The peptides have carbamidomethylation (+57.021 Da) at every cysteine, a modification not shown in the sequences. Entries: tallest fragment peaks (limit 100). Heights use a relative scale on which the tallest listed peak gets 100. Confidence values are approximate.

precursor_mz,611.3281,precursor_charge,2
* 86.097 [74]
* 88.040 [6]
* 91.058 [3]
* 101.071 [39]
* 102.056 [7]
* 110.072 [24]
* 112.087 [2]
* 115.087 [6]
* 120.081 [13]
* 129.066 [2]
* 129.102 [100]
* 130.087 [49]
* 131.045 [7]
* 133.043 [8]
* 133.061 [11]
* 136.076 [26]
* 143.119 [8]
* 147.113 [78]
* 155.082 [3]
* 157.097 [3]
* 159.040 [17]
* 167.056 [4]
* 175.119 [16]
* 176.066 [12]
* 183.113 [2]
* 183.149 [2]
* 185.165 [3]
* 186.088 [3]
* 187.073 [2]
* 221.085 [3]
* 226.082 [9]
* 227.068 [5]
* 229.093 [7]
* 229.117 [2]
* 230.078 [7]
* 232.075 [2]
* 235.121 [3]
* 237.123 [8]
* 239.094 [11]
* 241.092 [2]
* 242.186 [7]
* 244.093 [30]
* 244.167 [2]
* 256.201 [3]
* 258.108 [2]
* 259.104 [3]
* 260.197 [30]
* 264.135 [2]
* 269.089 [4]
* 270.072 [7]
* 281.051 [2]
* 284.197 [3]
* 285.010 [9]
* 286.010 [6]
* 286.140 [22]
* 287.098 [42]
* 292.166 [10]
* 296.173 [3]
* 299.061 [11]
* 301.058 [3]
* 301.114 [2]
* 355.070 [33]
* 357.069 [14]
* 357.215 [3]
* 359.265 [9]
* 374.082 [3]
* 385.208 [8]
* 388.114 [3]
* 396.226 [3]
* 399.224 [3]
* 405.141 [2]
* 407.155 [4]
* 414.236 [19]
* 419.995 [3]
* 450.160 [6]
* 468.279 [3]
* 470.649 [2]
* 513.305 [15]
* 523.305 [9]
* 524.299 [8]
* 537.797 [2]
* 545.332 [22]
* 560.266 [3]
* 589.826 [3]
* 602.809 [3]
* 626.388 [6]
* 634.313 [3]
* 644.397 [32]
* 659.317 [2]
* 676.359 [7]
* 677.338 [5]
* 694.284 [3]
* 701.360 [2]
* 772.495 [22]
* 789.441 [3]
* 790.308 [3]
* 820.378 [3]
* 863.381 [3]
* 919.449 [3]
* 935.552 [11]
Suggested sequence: [+43.0058]-DQYKVGEVLK (very strong, 99%)
Molecular formula: C54H88N14O18
Share of listed intensity explained: 64%
Cleavages seen: 8 of 9
From protein: Complement factor H (CFH, P08603)
Protein's organism: Homo sapiens
Precursor neutral mass: 1220.642 Da
Interpreted peaks: y1 = 147.113; y2 = 260.197; y3 = 359.265; y5 = 545.332; y6 = 644.397; y7 = 772.495; y8 = 935.552; y8(2+) = 468.279; b1 = 159.040; b2 = 287.098; b3 = 450.160; b5 = 677.338; b7 = 863.381; y1-18 = 129.102; y1-17 = 130.087; y2-18 = 242.186; y6-18 = 626.388; y9-18(2+) = 523.305; b2-18 = 269.089; b2-17 = 270.072; b5-18 = 659.317; a1 = 131.045; a2 = 259.104; precursor-17(2+) = 602.809; internal VG = 157.097; internal GE = 187.073; internal EV = 229.117; internal VGE = 286.140; internal YK = 292.166; internal VGEV = 385.208; internal GEVL = 399.224; internal KVGE = 414.236; imm L/I = 86.097; imm D = 88.040; imm Q = 101.071; imm E = 102.056; imm Y = 136.076

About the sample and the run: The sample was prepared from Homo sapiens. Conditions of this sample: material: lung tissue; clinical group: lung squamous cell carcinoma tumor; method: label-free LC-MS/MS, Q Exactive, basic reversed-phase fractionation; fraction: bRPLC fraction 07. Cleavage enzyme: trypsin. These are HCD spectra.